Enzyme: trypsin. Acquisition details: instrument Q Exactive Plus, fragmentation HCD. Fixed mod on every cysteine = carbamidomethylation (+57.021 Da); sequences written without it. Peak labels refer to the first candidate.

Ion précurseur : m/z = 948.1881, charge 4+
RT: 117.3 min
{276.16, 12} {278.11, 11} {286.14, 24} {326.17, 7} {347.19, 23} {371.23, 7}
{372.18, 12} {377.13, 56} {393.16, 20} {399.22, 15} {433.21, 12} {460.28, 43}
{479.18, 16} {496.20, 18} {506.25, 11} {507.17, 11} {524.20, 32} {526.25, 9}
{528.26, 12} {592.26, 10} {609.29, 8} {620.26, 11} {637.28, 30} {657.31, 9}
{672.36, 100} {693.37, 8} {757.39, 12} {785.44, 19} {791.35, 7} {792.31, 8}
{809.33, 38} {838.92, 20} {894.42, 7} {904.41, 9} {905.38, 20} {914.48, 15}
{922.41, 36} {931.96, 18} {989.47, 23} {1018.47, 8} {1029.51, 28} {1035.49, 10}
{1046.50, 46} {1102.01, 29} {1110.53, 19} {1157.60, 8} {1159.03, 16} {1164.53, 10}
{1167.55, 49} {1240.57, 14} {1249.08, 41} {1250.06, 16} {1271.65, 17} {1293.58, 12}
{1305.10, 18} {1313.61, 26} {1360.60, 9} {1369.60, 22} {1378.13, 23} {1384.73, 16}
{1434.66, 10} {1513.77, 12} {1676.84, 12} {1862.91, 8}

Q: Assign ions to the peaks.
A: 276.16 = y2 +EK; 347.19 = y3 +A; 460.28 = y4 +L; 672.36 = y6 +PD; 785.44 = y7 +L; 914.48 = y8 +E; 1029.51 = y9 +D; 1157.60 = y10 +K; 1271.65 = y11 +N; 1384.73 = y12 +L; 1513.77 = y13 +E; 757.39 = y13++; 1676.84 = y14 +Y; 838.92 = y14++; 1862.91 = y15 +W; 931.96 = y15++; 989.47 = y16++ +D; 1046.50 = y17++ +N; 1110.53 = y18++ +Q; 1167.55 = y19++ +N; 1249.08 = y20++ +Y; 1313.61 = y21++ +E; 1378.13 = y22++ +E; 1434.66 = y23++ +L; 377.13 = b3 +MNM; 524.20 = b4 +F; 637.28 = b5 +I; 809.33 = b7 +GD; 922.41 = b8 +I; 1035.49 = b9 +L; 1164.53 = b10 +E; 1293.58 = b11 +E; 1102.01 = y18-NH3++; 1159.03 = y19-NH3++; 1240.57 = y20-NH3++; 1369.60 = y22-NH3++; 507.17 = b4-NH3; 620.26 = b5-NH3; 792.31 = b7-NH3; 904.41 = b8-H2O; 905.38 = b8-NH3; 1018.47 = b9-NH3; 496.20 = a4; 609.29 = a5; 894.42 = a8; 278.11 = YN internal; 286.14 = IGD internal; 326.17 = LPD internal; 372.18 = LEE internal; 393.16 = NMF internal; 399.22 = IGDI internal; 433.21 = FIGD internal; 506.25 = NMFI internal; 526.25 = PDLAE internal

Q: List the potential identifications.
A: MNMFIGDILEEYNQNDWYELNKDELPDLAEK [confident]

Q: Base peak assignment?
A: The annotation at m/z 672.36 is y6, which stands for the last 6 residues (PDLAEK), charge 1+.

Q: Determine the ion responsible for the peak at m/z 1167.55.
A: The peak at m/z 1167.55 is assigned to y19++, which represents the last 19 residues (NQNDWYELNKDELPDLAEK), charge 2+.

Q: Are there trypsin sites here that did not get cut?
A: Number missed: 1, directly after K22.

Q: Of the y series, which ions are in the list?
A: y2, y3, y4, y6, y7, y8, y9, y10, y11, y12, y13, y14, y15, y16, y17, y18, y19, y20, y21, y22 and y23.